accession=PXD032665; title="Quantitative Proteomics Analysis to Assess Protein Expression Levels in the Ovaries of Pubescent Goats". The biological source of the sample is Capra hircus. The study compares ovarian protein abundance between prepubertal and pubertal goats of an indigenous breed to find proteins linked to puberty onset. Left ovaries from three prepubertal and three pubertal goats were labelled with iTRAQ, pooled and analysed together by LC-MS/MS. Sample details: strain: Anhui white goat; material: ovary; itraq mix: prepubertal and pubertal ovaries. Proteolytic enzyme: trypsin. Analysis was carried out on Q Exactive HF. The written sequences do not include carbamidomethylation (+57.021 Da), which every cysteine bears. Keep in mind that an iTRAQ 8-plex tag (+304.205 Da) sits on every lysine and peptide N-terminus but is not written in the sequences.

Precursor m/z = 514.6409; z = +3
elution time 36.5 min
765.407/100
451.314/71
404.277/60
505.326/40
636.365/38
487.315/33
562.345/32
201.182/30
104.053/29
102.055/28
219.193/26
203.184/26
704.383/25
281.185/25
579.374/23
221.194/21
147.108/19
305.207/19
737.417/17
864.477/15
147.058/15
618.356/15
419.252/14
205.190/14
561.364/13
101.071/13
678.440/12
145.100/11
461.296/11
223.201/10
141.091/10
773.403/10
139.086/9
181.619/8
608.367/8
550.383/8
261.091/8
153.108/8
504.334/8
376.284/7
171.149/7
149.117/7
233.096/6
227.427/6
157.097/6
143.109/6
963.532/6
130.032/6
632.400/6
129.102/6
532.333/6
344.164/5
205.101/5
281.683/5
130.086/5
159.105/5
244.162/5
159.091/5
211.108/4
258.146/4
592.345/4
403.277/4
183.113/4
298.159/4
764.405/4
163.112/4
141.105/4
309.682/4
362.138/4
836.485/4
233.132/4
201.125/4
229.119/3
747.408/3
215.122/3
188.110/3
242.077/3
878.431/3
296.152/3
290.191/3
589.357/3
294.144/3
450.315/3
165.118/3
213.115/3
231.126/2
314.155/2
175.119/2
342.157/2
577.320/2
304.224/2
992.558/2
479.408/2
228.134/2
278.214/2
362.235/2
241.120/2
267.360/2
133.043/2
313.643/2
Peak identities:
* 765.407 = b4
* 451.314 = y1
* 404.277 = b1
* 505.326 = b2
* 636.365 = b3
* 487.315 = b2-H2O
* 562.345 = y2-NH3
* 104.053 = immonium M
* 102.055 = immonium E
* 579.374 = y2
* 737.417 = a4
* 864.477 = b5
* 618.356 = b3-H2O
* 561.364 = y2-H2O
* 101.071 = immonium Q
* 678.440 = y3
* 608.367 = a3
* 261.091 = int. ME
* 376.284 = a1
* 233.096 = int. TM
* 963.532 = b6
* 205.101 = int. TM-CO
* 211.108 = int. EV-H2O
* 362.138 = int. TME
* 836.485 = a5
* 229.119 = int. EV
* 290.191 = y2^2
* 228.134 = int. VQ
First choice: VTMEVVQK (99%)
PTMs: only the fixed ones
Molecular formula: C54[13C]14H120N16[15N]2O19S
Theoretical neutral mass: 1540.9108 Da
Mass error: -6.4 ppm
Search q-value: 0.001
Precursor neutral mass: 1540.901 Da